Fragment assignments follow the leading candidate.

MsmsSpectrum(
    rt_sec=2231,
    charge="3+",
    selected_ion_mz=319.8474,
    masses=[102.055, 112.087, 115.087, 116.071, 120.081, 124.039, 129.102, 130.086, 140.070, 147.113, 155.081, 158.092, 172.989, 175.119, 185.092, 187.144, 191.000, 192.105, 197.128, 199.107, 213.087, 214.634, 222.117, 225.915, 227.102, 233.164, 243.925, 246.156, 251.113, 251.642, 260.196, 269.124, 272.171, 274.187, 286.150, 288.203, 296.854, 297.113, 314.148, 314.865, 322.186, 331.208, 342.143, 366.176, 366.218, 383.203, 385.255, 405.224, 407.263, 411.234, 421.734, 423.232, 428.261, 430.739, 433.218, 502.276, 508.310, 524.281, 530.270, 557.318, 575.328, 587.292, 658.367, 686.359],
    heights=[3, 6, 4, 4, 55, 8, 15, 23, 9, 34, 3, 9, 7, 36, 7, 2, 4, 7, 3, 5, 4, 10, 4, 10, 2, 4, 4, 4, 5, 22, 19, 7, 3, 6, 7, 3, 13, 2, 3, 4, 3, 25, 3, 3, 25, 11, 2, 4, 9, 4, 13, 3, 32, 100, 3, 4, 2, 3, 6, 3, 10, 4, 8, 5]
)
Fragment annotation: 175.12: y1+; 274.19: y2+; 331.21: y3+; 428.26: y4+; 214.63: y4++; 575.33: y5+; 366.22: y6++; 430.74: y7++; 227.10: b2+; 383.20: b3+; 192.11: b3++; 530.27: b4+; 158.09: y1-NH3+; 411.23: y4-NH3+; 421.73: y7-H2O++; 366.18: b3-NH3+; 199.11: a2+; 502.28: a4+; 155.08: internal-PG; 286.15: internal-ER; 433.22: internal-ERF; 102.06: E immonium; 112.09: R-NH3 immonium; 120.08: F immonium
Best hit: PERFPGVR [99%]
Molecular formula: C43H68N14O11
Precursor mass error: +1.2 ppm
Matched intensity: 58%
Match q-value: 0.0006
Protein: Mucin-4 (MUC4, A0A2B4RR96)
Species: Stylophora pistillata
Observed mass: 956.520 Da
Termini: one end was not made by the enzyme
Order taken from the database: none

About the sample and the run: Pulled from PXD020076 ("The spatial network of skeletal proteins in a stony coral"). The sample was prepared from Stylophora pistillata. The study maps spatial protein–protein interactions among the organic matrix proteins embedded in the skeleton of the stony coral Stylophora pistillata. Cleaned, powdered skeleton was chemically cross-linked with BS3, then decalcified in EDTA, giving EDTA-soluble and EDTA-insoluble protein fractions. Cross-linked peptides were identified by tandem mass spectrometry to build interaction networks. Proteolysis: trypsin. The spectra were recorded on Q Exactive HF.